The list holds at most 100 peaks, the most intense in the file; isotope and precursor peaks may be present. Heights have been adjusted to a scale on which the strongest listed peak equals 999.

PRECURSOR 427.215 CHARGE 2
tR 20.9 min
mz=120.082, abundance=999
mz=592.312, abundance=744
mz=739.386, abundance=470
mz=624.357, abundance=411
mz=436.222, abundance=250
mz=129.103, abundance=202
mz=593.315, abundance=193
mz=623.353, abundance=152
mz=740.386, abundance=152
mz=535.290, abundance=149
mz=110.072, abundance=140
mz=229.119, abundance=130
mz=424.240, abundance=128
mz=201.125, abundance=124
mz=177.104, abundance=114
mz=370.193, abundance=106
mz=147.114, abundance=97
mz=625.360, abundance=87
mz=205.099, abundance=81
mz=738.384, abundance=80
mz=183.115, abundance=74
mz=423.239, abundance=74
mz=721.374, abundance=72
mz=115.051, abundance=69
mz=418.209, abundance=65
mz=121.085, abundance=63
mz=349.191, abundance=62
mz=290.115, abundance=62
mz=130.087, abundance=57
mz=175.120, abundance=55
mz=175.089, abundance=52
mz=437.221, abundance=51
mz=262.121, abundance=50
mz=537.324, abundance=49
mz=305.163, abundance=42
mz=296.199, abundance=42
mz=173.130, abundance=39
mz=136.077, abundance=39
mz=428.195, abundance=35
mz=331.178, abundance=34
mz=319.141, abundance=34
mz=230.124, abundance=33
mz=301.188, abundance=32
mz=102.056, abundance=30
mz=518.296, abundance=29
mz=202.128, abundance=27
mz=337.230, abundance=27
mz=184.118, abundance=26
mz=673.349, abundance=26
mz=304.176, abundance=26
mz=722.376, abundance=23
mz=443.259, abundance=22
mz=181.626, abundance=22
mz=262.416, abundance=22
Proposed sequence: GGFGVSW(+15.99)K
Chance of being right: 0.90
PTMs: oxidation on W7
Intensity explained: 67%
Cleavages seen: 6 of 7
Protein: Ferredoxin-like protein (DEACI_2544, A0A8S0WPF0)
Residues: 83-90
Stretches of unproven order: none
Peak identities: 115.051 [b2], 120.082 [immonium F], 121.085 [immonium F isotope], 129.103 [y1-H2O], 130.087 [y1-NH3], 147.114 [y1], 177.104 [GF-CO internal], 205.099 [GF internal], 262.121 [b3], 290.115 [SW(+15.99) internal], 319.141 [b4], 331.178 [y2-H2O], 349.191 [y2], 370.193 [y6^2+], 418.209 [b5], 436.222 [y3], 437.221 [y3 isotope], 535.290 [y4], 592.312 [y5], 593.315 [y5 isotope], 721.374 [y6-H2O], 722.376 [y6-H2O isotope], 739.386 [y6], 740.386 [y6 isotope]

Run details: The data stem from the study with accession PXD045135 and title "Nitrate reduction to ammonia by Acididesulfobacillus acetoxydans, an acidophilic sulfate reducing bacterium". Species of origin: Acididesulfobacillus acetoxydans. The sample: strain: DSM 29876; material: cells; medium: anoxic basal medium with glycerol and yeast extract; time: mid-exponential phase; treatment: sulfate as electron acceptor (20 mM sulfate). The proteins underwent trypsin digestion. Instrument: Orbitrap Exploris 480, HCD.